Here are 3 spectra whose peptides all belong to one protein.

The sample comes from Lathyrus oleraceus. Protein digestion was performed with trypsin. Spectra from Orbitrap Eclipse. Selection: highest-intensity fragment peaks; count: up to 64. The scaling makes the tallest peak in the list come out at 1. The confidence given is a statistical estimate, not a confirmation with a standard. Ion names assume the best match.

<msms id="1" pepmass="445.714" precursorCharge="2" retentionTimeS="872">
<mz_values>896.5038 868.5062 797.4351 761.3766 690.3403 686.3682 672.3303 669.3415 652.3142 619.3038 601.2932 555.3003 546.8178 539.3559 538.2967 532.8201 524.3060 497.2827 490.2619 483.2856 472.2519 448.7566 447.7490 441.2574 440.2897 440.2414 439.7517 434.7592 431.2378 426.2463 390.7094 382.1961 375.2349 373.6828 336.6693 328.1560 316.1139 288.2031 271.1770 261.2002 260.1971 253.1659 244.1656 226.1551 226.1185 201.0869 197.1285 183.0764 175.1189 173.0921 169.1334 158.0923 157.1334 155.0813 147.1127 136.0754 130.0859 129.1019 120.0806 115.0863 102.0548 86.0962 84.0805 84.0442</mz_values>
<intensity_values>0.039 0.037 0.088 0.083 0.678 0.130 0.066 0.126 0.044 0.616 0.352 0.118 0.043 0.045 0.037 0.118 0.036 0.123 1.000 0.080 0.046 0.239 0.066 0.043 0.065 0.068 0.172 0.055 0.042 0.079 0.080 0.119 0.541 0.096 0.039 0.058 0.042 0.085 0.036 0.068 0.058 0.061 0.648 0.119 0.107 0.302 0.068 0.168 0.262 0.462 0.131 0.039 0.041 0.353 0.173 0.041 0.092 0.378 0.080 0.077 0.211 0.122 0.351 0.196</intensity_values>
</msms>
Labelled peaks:
m/z 175.12: y1 +R
m/z 288.20: y2 +L
m/z 375.23: y3 +S
m/z 490.26: y4 +D
m/z 619.30: y5 +E
m/z 690.34: y6 +A
m/z 761.38: y7 +A
m/z 201.09: b2 +EA
m/z 158.09: y1-NH3
m/z 271.18: y2-NH3
m/z 472.25: y4-H2O
m/z 601.29: y5-H2O
m/z 672.33: y6-H2O
m/z 336.67: y6-H2O++
m/z 183.08: b2-H2O
m/z 102.05: a1
m/z 173.09: a2
m/z 316.11: int AED
m/z 84.04: imm(E-H2O)
m/z 86.10: imm(L/I)
Best hit: EAAEDSLR (prob. 99%)
Another precursor seems to contribute: LRGNNNKVPVPK (3+, m/z 445.93): y1 147.11, y2 244.17, y4 440.29, b4 441.26, y5 539.36, b5 555.30, b6 669.34, b7 797.44, b8 896.50

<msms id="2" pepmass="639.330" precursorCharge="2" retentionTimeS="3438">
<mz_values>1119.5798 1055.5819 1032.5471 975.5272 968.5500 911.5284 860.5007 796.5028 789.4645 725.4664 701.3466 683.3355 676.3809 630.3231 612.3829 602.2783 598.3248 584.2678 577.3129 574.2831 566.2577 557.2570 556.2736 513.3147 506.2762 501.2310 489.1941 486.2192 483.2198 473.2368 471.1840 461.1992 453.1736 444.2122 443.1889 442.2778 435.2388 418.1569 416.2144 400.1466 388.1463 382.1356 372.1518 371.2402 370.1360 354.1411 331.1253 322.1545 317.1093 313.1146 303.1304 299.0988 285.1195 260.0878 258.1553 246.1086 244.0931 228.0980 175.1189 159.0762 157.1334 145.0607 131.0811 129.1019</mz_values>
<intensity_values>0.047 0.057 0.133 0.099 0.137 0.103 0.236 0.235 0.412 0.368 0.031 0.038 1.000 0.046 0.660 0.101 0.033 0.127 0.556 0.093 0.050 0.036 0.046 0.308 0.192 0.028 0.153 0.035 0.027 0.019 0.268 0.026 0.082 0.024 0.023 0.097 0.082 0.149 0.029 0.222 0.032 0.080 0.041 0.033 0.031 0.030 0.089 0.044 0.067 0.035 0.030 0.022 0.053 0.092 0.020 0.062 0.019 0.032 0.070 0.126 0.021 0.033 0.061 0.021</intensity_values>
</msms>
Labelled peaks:
m/z 175.12: y1 +R
m/z 322.15: y2 +M[Oxidation]
m/z 435.24: y3 +I
m/z 506.28: y4 +A
m/z 577.31: y5 +A
m/z 676.38: y6 +V
m/z 789.46: y7 +I
m/z 860.50: y8 +A
m/z 975.53: y9 +D
m/z 1032.55: y10 +G
m/z 1119.58: y11 +S
m/z 159.08: b2 +TG
m/z 246.11: b3 +S
m/z 303.13: b4 +G
m/z 418.16: b5 +D
m/z 489.19: b6 +A
m/z 602.28: b7 +I
m/z 701.35: b8 +V
m/z 258.16: y2-CH4SO
m/z 371.24: y3-CH4SO
m/z 442.28: y4-CH4SO
m/z 513.31: y5-CH4SO
m/z 612.38: y6-CH4SO
m/z 725.47: y7-CH4SO
m/z 796.50: y8-CH4SO
m/z 911.53: y9-CH4SO
m/z 968.55: y10-CH4SO
m/z 1055.58: y11-CH4SO
m/z 228.10: b3-H2O
m/z 285.12: b4-H2O
m/z 400.15: b5-H2O
m/z 471.18: b6-H2O
m/z 584.27: b7-H2O
m/z 683.34: b8-H2O
m/z 131.08: a2
m/z 461.20: a6
m/z 574.28: a7
m/z 630.32: precursor-H2O++
m/z 145.06: int GS
m/z 244.09: int GDA
m/z 260.09: int SGD
m/z 317.11: int GSGD
m/z 331.13: int SGDA
Best hit: TGSGDAIVAAIM[Oxidation]R (prob. 99%)

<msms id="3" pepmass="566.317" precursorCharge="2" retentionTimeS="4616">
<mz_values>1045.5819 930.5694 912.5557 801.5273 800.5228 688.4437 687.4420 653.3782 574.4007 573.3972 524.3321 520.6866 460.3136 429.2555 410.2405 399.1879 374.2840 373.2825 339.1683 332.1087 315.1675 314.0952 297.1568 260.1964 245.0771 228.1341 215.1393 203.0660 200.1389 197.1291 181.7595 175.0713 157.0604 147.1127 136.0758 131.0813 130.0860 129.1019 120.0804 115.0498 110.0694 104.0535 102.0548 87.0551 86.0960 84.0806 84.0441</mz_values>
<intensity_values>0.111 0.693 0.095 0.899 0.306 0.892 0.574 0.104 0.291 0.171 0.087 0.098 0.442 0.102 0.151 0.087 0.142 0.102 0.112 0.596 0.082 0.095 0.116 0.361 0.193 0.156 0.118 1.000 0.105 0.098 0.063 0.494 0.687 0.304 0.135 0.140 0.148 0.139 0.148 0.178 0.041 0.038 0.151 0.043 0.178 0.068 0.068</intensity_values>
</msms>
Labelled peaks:
m/z 147.11: y1 +K
m/z 260.20: y2 +L
m/z 373.28: y3 +I
m/z 460.31: y4 +S
m/z 573.40: y5 +L
m/z 687.44: y6 +N
m/z 800.52: y7 +L
m/z 203.07: b2 +SD
m/z 332.11: b3 +E
m/z 129.10: y1-H2O
m/z 130.09: y1-NH3
m/z 314.10: b3-H2O
m/z 175.07: a2
m/z 200.14: int LN-CO
m/z 228.13: int LN
m/z 245.08: int DE
m/z 297.16: int NLS-H2O
m/z 315.17: int NLS
m/z 84.04: imm(E-H2O)
m/z 84.08: imm(K-NH3)
m/z 86.10: imm(L/I)
m/z 87.06: imm(N)
m/z 102.05: imm(E)
Best hit: SDELNLSILK (prob. 99%)

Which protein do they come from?
Fructokinase-like 1 (KIW84_076637, A0A9D5A3R4, Pisum sativum).

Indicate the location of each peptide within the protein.
EAAEDSLR (216-223), SDELNLSILK (224-233), TGSGDAIVAAIMR (394-406).

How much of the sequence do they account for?
7% of the protein: 31 of 464 residues.